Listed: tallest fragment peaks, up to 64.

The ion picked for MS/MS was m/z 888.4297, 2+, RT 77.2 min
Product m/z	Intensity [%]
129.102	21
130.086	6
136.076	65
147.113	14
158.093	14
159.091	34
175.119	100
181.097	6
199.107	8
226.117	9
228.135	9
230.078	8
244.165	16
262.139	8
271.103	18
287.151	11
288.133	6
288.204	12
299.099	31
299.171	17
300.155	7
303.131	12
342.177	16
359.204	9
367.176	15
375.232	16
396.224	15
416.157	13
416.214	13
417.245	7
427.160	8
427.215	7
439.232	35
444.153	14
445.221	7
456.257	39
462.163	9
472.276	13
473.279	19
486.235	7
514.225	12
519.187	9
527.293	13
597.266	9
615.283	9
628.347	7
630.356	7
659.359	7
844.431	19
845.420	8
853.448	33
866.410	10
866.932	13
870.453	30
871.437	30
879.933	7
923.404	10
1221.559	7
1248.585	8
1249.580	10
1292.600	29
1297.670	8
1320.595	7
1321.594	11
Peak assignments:
- 175.119: y1
- 359.204: y3
- 456.257: y4
- 527.293: y5
- 628.347: y6
- 853.448: y8
- 299.099: b4
- 462.163: b5
- 519.187: b6
- 923.404: b9
- 1320.595: b13
- 158.093: y1-17
- 342.177: y3-17
- 439.232: y4-17
- 1297.670: y12-17
- 444.153: b5-18
- 271.103: a4
- 1292.600: a13
- 226.117: PQ internal
- 136.076: immonium Y
- 1321.594: b13+i
Shortlist:
* GN[Ammonia-loss]GSYGTFRPQTAPPSR - 0.70

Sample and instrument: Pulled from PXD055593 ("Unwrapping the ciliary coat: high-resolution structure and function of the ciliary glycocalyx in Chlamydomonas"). Derived from Chlamydomonas reinhardtii. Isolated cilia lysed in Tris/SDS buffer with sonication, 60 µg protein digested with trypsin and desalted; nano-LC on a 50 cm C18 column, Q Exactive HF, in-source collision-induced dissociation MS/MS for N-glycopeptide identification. Cleavage enzyme: trypsin. Acquisition details: instrument Q Exactive HF, fragmentation HCD.